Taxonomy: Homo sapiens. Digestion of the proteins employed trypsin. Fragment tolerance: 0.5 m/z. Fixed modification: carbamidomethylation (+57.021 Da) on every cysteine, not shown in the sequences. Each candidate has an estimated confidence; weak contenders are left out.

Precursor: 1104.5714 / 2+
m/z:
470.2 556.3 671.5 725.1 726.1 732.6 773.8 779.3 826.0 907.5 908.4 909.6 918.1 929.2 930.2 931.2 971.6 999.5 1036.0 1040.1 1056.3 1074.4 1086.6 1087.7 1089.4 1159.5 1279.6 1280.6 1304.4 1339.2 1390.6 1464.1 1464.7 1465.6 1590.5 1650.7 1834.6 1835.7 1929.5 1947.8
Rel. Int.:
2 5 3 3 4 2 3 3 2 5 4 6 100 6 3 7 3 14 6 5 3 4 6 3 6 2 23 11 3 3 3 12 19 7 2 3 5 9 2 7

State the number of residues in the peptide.
20 residues long.

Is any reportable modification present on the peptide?
Yes, namely an acetaldehyde adduct on the N-terminus.

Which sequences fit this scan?
[+26.0157]-ALYPSSVGQPFQGAYLEINK
ID confidence: good, 85%
Runners-up: other (speculative, 15%)

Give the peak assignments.
779.3 = y6, 907.5 = y8, 1279.6 = y11, 1464.7 = y13, 1650.7 = y15, 826.0 = y15^2, 918.1 = y17^2, 999.5 = y18^2, 929.2 = b9, 1947.8 = b18, 1390.6 = y12-17, 726.1 = b7-18, 908.4 = y8+i, 930.2 = b9+i, 1280.6 = y11+i, 1465.6 = y13+i

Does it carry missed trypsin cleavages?
No missed cleavages.

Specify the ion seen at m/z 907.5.
m/z 907.5: y8, the last 8 residues (GAYLEINK), charge 1+.

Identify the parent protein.
Unconventional myosin-Ib (MYO1B, O43795), residues 953 to 972.

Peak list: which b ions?
b9 and b18.